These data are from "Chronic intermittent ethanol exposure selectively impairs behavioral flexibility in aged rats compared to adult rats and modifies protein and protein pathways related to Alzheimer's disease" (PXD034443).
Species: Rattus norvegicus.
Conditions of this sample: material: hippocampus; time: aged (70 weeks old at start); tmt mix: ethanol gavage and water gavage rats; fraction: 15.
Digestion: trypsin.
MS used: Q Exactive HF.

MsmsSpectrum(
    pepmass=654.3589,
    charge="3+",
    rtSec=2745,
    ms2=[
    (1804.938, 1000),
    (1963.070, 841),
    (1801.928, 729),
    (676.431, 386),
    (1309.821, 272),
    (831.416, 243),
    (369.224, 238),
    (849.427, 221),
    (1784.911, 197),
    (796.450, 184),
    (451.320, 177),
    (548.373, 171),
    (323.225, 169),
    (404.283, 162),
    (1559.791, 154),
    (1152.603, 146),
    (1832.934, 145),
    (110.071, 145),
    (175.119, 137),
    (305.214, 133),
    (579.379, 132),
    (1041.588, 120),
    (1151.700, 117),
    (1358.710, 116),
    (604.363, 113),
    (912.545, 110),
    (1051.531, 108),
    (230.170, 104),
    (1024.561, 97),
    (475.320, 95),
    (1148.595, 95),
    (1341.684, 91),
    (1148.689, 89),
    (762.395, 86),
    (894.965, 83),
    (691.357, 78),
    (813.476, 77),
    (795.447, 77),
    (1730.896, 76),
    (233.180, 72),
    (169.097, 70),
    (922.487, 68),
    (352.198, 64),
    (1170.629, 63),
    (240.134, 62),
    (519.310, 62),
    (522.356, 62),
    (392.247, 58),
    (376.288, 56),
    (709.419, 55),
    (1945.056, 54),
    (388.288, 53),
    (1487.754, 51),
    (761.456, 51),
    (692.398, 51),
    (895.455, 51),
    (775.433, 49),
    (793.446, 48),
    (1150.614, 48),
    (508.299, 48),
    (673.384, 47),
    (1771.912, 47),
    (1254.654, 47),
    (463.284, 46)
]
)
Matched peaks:
175.119	y1
369.224	y3
404.283	b1
475.320	b2
604.363	b3
352.198	y3-NH3
508.299	y4-NH3
795.447	y7-NH3
1152.603	y10-NH3
673.384	b4-H2O
376.288	a1
305.214	intact tag
First choice: (tmtpro)-VAESTEEVSSLRPPR
Confidence: fairly confident
Modifications: a TMTpro tag on the N-terminus
Monoisotopic mass: 1960.0550 Da
Mass error: -0.1 ppm
Intensity explained: 14%
Protein's organism: Rattus norvegicus
Neutral mass: 1960.055 Da
Residues whose order the peaks leave open: S4-R12